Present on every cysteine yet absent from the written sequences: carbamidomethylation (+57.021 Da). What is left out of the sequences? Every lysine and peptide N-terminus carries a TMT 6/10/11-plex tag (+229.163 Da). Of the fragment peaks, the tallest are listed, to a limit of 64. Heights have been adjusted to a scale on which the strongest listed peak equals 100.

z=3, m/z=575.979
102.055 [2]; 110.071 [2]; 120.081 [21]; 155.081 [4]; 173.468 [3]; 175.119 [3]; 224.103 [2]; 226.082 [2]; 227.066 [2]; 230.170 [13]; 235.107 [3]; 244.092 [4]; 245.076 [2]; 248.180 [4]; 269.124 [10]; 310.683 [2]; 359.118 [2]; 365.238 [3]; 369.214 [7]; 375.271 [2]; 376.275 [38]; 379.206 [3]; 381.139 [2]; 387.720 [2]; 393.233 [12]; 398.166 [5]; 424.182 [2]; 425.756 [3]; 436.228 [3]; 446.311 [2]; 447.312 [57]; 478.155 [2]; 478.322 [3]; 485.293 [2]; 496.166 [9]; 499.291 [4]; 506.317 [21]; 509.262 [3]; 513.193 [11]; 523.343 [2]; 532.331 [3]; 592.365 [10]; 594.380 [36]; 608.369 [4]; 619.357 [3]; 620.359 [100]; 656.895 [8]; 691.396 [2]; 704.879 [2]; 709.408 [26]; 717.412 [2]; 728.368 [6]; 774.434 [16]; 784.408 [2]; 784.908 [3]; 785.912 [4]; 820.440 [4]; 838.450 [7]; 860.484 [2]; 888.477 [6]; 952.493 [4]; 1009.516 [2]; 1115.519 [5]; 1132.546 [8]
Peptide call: YLNPGNEDFAK (99%)
PTMs: only the fixed ones | Formula: C73[13C]8H122N16[15N]2O23 | Calculated mass: 1724.9139 Da | Bonds covered: 10 of 10 | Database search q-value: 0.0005 | From protein: Actin-related protein 4 (CTHT_0055020, G0SBW4) | Position in protein: 304-314 | Order not fixed by the main ion series: none
What each peak is:
m/z 376.275: y1
m/z 447.312: y2
m/z 594.380: y3
m/z 709.408: y4
m/z 838.450: y5
m/z 952.493: y6
m/z 1009.516: y7
m/z 393.233: b1
m/z 506.317: b2
m/z 620.359: b3
m/z 717.412: b4
m/z 774.434: b5
m/z 888.477: b6
m/z 1132.546: b8
m/z 691.396: y4-H2O
m/z 820.440: y5-H2O
m/z 1115.519: b8-NH3
m/z 365.238: a1
m/z 478.322: a2
m/z 592.365: a3
m/z 860.484: a6
m/z 155.081: int PG
m/z 226.082: int NE-H2O
m/z 227.066: int ED-H2O
m/z 244.092: int NE
m/z 245.076: int ED
m/z 269.124: int NPG
m/z 359.118: int NED
m/z 398.166: int PGNE
m/z 513.193: int PGNED
m/z 102.055: imm. E
m/z 120.081: imm. F
m/z 230.170: cleaved tag

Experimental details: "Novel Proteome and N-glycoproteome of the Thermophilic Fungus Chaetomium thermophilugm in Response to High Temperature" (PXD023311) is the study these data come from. Sampled organism(s): Thermochaetoides thermophila. Experimental condition: strain: CGMCC 3.17990; material: mycelium; medium: CCM medium; time: 3 days growth; temperature: 30, 50 and 55 °C mixed in one TMT set; fraction: 16. Cleavage enzyme: trypsin. The mass spectrometer used was Q Exactive Plus, with HCD as the fragmentation method.